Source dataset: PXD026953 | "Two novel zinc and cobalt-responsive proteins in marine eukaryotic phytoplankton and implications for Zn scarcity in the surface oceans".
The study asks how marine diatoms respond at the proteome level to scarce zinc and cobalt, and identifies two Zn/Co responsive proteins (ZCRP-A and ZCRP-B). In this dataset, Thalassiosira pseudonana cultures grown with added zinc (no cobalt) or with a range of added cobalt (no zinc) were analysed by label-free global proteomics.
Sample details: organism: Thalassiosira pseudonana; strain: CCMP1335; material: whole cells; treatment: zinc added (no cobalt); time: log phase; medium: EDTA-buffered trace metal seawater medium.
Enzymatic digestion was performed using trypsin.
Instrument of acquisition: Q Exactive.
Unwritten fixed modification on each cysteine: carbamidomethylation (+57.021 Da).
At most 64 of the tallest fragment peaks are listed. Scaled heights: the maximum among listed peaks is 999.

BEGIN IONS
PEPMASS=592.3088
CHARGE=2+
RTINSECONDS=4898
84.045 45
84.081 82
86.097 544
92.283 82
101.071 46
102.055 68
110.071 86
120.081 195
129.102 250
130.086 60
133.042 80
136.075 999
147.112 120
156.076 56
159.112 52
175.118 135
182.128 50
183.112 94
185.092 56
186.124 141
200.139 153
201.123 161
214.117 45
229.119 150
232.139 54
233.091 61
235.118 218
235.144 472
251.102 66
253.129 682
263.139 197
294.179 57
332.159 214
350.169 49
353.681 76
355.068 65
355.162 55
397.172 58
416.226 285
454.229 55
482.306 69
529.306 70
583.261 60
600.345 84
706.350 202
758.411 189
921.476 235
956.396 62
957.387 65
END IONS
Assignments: 175.12: y1 +R; 232.14: y2 +G; 416.23: y4 +PS; 529.31: y5 +I; 600.35: y6 +A; 758.41: y8 +GT; 921.48: y9 +Y; 263.14: b2 +YV; 235.14: a2; 185.09: PS internal; 86.10: immonium L/I; 136.08: immonium Y
Top hit: YVYGTAIPSGR
Posterior probability: 0.99
Monoisotopic mass: 1182.6033 Da | Precursor mass error: -0.2 ppm | Intensity explained: 45% | Bonds covered: 7 of 10 | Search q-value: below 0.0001 | Observed mass: 1182.603 Da